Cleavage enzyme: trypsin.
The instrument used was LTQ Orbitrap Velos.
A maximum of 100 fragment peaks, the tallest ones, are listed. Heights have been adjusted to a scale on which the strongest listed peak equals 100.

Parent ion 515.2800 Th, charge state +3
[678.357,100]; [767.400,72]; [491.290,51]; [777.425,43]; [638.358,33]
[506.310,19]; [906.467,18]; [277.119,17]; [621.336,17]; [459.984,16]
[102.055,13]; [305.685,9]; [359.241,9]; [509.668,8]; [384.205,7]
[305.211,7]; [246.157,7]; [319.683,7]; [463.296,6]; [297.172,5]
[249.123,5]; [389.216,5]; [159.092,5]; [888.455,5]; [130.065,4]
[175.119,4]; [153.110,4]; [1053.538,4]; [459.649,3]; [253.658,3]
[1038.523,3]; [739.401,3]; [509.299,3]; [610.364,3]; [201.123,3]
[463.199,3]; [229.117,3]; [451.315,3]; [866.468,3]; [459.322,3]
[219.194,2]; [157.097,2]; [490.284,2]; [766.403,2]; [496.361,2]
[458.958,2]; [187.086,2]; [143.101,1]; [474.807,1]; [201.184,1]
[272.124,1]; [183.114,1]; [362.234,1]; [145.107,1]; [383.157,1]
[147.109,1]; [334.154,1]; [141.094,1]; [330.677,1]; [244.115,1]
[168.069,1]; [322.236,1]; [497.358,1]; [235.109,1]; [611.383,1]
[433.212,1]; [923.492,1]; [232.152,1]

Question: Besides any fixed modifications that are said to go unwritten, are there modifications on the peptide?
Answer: Yes. Modification(s): an iTRAQ 8-plex tag on the N-terminus.

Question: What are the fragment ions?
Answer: 678.357 y6; 767.400 b3; 491.290 b1; 777.425 y7; 638.358 b2; 506.310 y4; 906.467 y8; 277.119 internal-FE; 621.336 y5; 102.055 Imm-E; 359.241 y3; 305.211 whole tag; 246.157 y2; 463.296 a1; 249.123 internal-FE-CO; 389.216 y7++; 159.092 Imm-W; 888.455 y8-H2O; 175.119 y1; 1053.538 y9; 253.658 y4++; 1038.523 b6; 739.401 a3; 610.364 a2; 201.123 internal-EV-CO; 229.117 internal-EV; 866.468 b4; 157.097 internal-VG; 272.124 internal-VGD; 330.677 y6-H2O++; 923.492 b5

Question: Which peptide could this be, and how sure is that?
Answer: (+304.21)-WFEVGDFLAR (prob. 99%)